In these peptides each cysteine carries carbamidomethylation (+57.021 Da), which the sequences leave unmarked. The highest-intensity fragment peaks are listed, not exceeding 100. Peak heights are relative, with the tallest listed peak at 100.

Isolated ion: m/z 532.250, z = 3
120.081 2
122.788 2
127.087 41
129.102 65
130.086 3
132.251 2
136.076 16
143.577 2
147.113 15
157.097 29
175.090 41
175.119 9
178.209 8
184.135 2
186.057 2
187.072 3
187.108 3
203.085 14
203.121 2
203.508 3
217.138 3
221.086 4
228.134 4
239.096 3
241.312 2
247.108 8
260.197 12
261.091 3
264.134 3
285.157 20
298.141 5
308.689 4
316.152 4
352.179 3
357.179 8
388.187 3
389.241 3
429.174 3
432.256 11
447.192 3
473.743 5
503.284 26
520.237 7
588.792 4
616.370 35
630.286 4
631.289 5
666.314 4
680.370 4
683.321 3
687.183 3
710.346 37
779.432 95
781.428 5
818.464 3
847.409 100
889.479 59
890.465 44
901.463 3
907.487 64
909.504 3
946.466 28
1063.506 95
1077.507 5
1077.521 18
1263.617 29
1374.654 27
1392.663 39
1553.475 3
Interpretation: AMESVMVHYDGTVR 99%
Chemical formula: C67H107N19O22S2
Monoisotopic mass: 1593.7279 Da
Cleavages seen: 9 of 13
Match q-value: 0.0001
Order not fixed by the main ion series: A1-M2, Y9-D10, G11-V13
Peak assignments:
136.076 → Imm-Y
175.090 → a2
175.119 → y1
203.085 → b2
298.141 → internal ESV-H2O
316.152 → internal ESV
432.256 → y4
447.192 → internal MESV
473.743 → y8++
588.792 → y10++
710.346 → y6
847.409 → y7
946.466 → y8
1077.521 → y9
1263.617 → y11
1374.654 → y12-H2O
1392.663 → y12

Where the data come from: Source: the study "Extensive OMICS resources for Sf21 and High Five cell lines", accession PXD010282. Species in the dataset: Spodoptera frugiperda and Trichoplusia ni. Conditions of this sample: strain: High Five; material: cells; extract: tryptic peptides, high pH reversed-phase prefractionated; method: MaxQuant Andromeda peak list, HCD FTMS. Digest: trypsin. The software merged each recognised isotope cluster into one peak at charge 1.